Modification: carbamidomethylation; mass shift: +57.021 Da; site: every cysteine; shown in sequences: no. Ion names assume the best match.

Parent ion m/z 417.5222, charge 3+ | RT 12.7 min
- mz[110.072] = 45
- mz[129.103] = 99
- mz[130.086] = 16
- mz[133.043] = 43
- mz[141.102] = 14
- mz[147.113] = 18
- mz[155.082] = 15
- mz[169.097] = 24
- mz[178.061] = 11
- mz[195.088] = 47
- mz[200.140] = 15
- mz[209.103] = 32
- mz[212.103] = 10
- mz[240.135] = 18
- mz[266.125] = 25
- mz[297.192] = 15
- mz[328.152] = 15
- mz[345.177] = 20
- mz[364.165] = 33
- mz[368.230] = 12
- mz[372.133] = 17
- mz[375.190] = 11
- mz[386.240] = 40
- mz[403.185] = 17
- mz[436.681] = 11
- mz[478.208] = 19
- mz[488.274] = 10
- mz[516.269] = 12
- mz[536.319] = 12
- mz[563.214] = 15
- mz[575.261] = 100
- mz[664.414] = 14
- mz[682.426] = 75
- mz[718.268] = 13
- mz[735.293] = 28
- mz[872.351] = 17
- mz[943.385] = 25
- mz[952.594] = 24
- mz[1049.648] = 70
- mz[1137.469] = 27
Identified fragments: y1 147.113, y3 364.165, y4 478.208, y5 575.261, y6 735.293, y7 872.351, y7(2+) 436.681, y8 943.385, y10 1137.469, b5 516.269, y1-H2O 129.103, y1-NH3 130.086, y6-NH3 718.268, a5 488.274, int(GHA) 266.125, int(CPN) 372.133, int(GHAH) 403.185, immonium H 110.072, immonium C(cam) 133.043
Suggested sequence: IGHAHCPNCGK
Posterior probability: 99%
Mods: only the fixed ones | Elemental formula: C50H79N19O15S2 | Calculated monoisotopic mass: 1249.5444 Da | Precursor mass error: +0.3 ppm | Backbone bonds with an ion: 8 of 10 | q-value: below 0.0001 | From protein: UvrABC system protein A (uvrA, A0A0B7GW84) | Residues: 127-137 | Precursor neutral mass: 1249.545 Da | Residues the ladder does not order: G2-H3, C9-G10

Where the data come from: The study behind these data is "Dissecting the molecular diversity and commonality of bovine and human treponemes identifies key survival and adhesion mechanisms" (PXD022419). The sample: organism: Treponema phagedenis; material: cell pellet. The sample was digested using trypsin. For these measurements the instrument was Q Exactive.